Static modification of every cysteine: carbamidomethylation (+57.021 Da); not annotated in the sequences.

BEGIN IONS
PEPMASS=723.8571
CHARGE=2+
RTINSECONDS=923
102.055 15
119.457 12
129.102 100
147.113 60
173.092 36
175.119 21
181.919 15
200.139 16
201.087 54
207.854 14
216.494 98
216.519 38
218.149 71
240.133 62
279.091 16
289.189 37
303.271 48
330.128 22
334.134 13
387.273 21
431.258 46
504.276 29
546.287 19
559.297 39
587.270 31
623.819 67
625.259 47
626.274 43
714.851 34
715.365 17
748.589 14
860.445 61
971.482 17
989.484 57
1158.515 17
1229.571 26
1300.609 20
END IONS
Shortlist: {"AEEKEGEKDAAAAK": "almost certain, 99%"}
Formula: C59H99N17O25
Calculated monoisotopic mass: 1445.6998 Da
Mass error: -0.1 ppm
Explained intensity: 66%
Bond coverage: 9 of 13
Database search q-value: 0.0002
Neutral mass: 1445.700 Da
Assigned peaks:
mz,ion
102.055,imm. E
129.102,y1-H2O
147.113,y1
173.092,a2
200.139,y2-H2O
201.087,b2
218.149,y2
289.189,y3
330.128,b3
431.258,y5
546.287,y6
559.297,y11++
587.270,b5
623.819,y12++
626.274,b6-H2O
714.851,prec-H2O++
860.445,y9
971.482,y10-H2O
989.484,y10
1158.515,b11
1229.571,b12
1300.609,b13

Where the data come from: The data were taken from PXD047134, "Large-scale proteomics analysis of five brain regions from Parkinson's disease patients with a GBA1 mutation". Species: Homo sapiens. Experimental condition: material: brain tissue; clinical group: control. Cleaved with trypsin. Fragmentation was carried out by HCD, with Q Exactive HF as the instrument.